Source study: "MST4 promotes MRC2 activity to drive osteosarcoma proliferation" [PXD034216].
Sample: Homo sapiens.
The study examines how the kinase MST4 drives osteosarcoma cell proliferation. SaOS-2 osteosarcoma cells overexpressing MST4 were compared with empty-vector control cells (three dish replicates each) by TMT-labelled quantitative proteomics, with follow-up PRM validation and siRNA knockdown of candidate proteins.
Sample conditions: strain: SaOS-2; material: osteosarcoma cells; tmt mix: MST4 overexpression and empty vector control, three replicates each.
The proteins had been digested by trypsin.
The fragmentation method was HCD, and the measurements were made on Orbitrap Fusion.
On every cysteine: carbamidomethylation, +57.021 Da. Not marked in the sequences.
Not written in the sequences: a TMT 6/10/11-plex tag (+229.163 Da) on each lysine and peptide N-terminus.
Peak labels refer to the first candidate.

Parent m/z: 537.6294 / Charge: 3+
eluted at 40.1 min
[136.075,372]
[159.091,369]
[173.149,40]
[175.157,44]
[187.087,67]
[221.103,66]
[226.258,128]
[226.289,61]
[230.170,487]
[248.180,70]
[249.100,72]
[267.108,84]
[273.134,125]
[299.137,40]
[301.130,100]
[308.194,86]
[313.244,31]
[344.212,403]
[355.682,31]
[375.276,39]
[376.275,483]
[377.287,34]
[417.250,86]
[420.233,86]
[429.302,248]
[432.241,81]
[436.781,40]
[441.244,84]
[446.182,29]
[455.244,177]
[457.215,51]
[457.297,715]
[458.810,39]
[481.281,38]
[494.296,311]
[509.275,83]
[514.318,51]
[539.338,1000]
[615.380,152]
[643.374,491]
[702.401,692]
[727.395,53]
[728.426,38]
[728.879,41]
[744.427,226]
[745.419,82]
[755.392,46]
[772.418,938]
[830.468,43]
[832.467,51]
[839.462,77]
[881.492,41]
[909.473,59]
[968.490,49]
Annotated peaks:
136.075: Imm-Y
159.091: Imm-W
230.170: whole tag
249.100: int(EH-H2O)
267.108: int(EH)
273.134: int(HY-CO)
301.130: int(HY)
344.212: b1
376.275: y1
420.233: y4++
429.302: a2
455.244: b5++
457.297: b2
539.338: y2
615.380: a3
643.374: b3
702.401: y3
744.427: a4
755.392: b4-NH3
772.418: b4
839.462: y4
909.473: b5
Ranked matches:
* NLWEHYYK - confident, 99%
Monoisotopic mass: 1609.8659 Da; Error: +0.3 ppm; Matched intensity: 79%; Bonds covered: 7 of 7; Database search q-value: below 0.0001; Protein: ADP-ribosylation factor-like protein 6 (ARL6, Q9H0F7); Location: 78-85; Measured neutral mass: 1609.866 Da; Order taken from the database: none